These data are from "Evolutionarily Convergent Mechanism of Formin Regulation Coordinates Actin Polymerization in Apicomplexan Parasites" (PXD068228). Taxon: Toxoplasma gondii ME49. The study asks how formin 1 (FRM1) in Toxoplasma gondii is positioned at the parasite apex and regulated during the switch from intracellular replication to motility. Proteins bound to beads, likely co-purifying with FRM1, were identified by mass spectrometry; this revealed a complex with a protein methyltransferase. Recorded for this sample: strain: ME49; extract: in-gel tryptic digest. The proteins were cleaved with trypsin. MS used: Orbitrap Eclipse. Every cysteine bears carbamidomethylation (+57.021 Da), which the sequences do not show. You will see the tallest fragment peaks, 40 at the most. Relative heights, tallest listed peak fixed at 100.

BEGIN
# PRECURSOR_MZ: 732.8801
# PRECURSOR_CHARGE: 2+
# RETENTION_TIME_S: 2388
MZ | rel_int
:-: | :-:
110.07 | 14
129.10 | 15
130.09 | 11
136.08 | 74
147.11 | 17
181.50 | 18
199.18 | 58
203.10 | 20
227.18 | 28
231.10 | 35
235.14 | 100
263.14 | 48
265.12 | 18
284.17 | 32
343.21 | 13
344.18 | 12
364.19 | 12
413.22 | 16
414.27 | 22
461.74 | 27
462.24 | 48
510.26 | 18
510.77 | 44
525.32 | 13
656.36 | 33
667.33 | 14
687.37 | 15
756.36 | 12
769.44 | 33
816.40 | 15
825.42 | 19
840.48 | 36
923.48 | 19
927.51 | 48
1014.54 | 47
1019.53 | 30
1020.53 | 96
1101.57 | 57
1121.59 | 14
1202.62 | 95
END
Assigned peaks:
mz,ion
147.11,y1
284.17,y2
525.32,y4
656.36,y5
769.44,y6
840.48,y7
927.51,y8
1014.54,y9
1101.57,y10
1202.62,y11
263.14,b2
364.19,b3
129.10,y1-H2O
130.09,y1-NH3
235.14,a2
265.12,internal YT
110.07,imm H
136.08,imm Y
Proposed peptide: VYTSSSAIMQIHK
Confidence in the match: 99%
Mods: none | Molecular formula: C64H105N17O20S | Theoretical neutral mass: 1463.7442 Da | Bonds covered: 10 of 12